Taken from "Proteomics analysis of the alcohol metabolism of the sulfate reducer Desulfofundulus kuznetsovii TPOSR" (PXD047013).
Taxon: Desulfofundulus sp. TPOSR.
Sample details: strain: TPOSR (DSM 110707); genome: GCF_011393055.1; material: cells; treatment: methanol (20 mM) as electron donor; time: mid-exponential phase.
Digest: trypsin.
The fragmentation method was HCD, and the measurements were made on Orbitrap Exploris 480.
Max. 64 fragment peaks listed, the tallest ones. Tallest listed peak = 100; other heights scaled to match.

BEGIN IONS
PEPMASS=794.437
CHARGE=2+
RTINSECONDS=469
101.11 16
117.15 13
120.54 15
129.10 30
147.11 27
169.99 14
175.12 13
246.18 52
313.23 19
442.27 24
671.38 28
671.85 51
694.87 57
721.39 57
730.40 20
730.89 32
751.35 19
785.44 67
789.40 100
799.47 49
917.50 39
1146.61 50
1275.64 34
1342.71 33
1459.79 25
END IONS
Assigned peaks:
147.11,y1 +K
246.18,y2 +V
789.40,y7
917.50,y8 +K
1146.61,y10 +TQ
1275.64,y11 +E
694.87,y12^2 +L
1459.79,y13 +A
730.40,y13^2
313.23,b3 +KAL
442.27,b4 +E
671.38,b6 +TQ
799.47,b7 +K
1342.71,b12
671.85,b12^2
721.39,b13^2 +V
129.10,y1-H2O
101.11,a1
785.44,parent-H2O^2
Match: KALETQKPTSEEVK (confidence 99%)
Mods: none | Bond coverage: 8 of 13 | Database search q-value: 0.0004 | Neutral mass: 1586.859 Da | Order taken from the database: T5-Q6, P8-E12